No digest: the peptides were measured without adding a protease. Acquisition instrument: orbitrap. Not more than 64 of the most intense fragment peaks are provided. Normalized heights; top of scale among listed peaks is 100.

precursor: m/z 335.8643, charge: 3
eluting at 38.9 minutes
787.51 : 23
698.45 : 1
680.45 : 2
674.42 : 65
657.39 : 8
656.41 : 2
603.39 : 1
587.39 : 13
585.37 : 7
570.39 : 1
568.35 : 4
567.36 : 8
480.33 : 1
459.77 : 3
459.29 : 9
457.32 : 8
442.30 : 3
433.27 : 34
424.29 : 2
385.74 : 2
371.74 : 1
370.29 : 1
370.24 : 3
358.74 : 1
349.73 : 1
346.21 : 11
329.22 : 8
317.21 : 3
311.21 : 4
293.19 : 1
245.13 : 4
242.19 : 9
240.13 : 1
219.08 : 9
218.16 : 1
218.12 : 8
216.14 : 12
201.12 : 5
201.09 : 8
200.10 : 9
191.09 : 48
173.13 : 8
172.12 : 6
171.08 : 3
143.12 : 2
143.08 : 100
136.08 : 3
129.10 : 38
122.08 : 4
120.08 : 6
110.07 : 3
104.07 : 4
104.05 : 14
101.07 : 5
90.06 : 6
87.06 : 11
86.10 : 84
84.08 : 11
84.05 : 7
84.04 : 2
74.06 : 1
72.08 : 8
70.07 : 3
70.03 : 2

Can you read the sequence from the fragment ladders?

A precursor at m/z 335.8643 with charge 3+ means a neutral mass of 1004.571 Da.

y series, read from the C-terminus, beginning at water plus a proton (19.018):
y1 90.06: +71.04 = A
y2 218.12: +128.06 = Q
y3 346.21: +128.09 = K
y4 459.29: +113.08 = L/I
y5 587.39: +128.10 = K
y6 674.42: +87.03 = S
y7 787.51: +113.09 = L/I
Between the last y ion and the whole peptide (MH+): 218.07 = a gap, perhaps A + M(+15.99), or M + S

These steps get as far as [218.07]LSKLKQA, leaving the gaps open. Each L may be isoleucine.

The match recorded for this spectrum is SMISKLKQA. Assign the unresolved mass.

SM weighs 218.073, for the gap of 218.07.
Total: 1004.569 Da calculated, 1004.571 Da from the precursor.

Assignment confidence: 99%
Peaks accounted for:
- immonium Q-NH3, 84.05
- immonium K-NH3, 84.08
- immonium L/I, 86.10
- y1, 90.06
- immonium Q, 101.07
- immonium M, 104.05
- internal-IS-CO, 173.13
- a2, 191.09
- y2-H2O, 200.10
- y2-NH3, 201.09
- internal-IS, 201.12
- internal-SK, 216.14
- y2, 218.12
- b2, 219.08
- internal-KL, 242.19
- internal-MI, 245.13
- internal-ISK-H2O, 311.21
- internal-ISK, 329.22
- y3, 346.21
- y7-NH3++, 385.74
- internal-ISKL, 442.30
- internal-SKLK, 457.32
- y4, 459.29
- y8++, 459.77
- y5, 587.39
- y6-H2O, 656.41
- y6-NH3, 657.39
- y6, 674.42
- y7, 787.51